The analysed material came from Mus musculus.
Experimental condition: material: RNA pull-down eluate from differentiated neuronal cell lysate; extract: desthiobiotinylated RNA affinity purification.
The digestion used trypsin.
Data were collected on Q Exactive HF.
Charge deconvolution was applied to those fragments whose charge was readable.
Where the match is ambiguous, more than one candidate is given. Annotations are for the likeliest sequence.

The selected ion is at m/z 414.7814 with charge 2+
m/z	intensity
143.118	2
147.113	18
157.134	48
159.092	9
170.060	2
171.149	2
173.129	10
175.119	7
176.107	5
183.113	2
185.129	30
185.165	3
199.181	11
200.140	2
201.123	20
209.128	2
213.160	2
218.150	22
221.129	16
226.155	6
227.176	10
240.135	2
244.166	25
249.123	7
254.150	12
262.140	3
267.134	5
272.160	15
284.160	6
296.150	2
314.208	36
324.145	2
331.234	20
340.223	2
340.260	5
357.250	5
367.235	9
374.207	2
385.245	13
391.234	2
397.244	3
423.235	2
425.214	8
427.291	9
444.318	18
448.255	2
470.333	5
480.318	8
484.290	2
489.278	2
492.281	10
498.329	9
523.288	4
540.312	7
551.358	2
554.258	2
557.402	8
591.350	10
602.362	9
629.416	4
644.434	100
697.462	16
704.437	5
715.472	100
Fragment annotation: y(1)+ at 147.113 | y(2)+ at 218.150 | y(3)+ at 331.234 | y(4)+ at 444.318 | y(5)+ at 557.402 | y(6)+ at 644.434 | y(7)+ at 715.472 | b(2)+ at 185.129 | b(3)+ at 272.160 | b(4)+ at 385.245 | b(5)+ at 498.329 | y(2)-H2O+ at 200.140 | y(2)-NH3+ at 201.123 | y(3)-NH3+ at 314.208 | y(4)-NH3+ at 427.291 | y(7)-H2O+ at 697.462 | b(3)-H2O+ at 254.150 | b(4)-H2O+ at 367.235 | b(5)-H2O+ at 480.318 | a(2)+ at 157.134 | a(3)+ at 244.166 | a(4)+ at 357.250 | a(5)+ at 470.333 | internal LL-CO at 199.181 | internal LL at 227.176 | internal LLL at 340.260
ID: IASLLLAK
How sure: almost certain
Close rivals: -
Monoisotopic mass: 827.5480 Da
Precursor mass error: +0.3 ppm
Matched intensity: 77%
Bond coverage: 7 of 7
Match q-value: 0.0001
Protein's organism: Mus musculus
Measured neutral mass: 827.548 Da
Stretches of unproven order: none